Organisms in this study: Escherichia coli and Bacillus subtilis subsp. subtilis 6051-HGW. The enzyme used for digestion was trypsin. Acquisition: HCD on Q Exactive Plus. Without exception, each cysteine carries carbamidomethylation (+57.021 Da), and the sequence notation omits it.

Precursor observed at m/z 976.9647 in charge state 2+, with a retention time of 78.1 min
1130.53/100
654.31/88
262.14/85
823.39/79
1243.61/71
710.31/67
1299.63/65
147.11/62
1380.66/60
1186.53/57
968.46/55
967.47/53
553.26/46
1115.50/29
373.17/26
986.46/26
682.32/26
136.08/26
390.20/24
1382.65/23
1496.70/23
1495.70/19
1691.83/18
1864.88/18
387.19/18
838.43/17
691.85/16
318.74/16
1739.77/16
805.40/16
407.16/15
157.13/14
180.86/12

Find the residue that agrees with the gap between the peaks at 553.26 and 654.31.
A residue mass of 101.05, that of threonine (T), matches the observed gap of 101.05.

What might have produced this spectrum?
LADSADHLYEALTYQDK
Conf.: 99%

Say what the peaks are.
{"y9": 1130.53, "y5": 654.31, "y2": 262.14, "b8": 823.39, "y10": 1243.61, "b7": 710.31, "b12": 1299.63, "y1": 147.11, "y11": 1380.66, "b11": 1186.53, "precursor-NH3++": 968.46, "y8": 967.47, "y4": 553.26, "b10": 1115.50, "y3-NH3": 373.17, "b9": 986.46, "y11-NH3++": 682.32, "imm(Y)": 136.08, "y3": 390.20, "b13-H2O": 1382.65, "y12 isotope": 1496.70, "y12": 1495.70, "b4": 387.19, "y7": 838.43, "int. YQD": 407.16, "a2": 157.13}

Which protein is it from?
Oligopeptidase PepF (pepF, O31605, Bacillus subtilis), residues 116 to 132.

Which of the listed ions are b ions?
b4, b7, b8, b9, b10, b11 and b12.

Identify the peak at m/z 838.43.
The ion y7 gives the peak at m/z 838.43; it corresponds to the last 7 residues (ALTYQDK), charge 1+.

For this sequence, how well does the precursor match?
The calculated value is m/z 976.9654, and the resulting error is -0.8 ppm.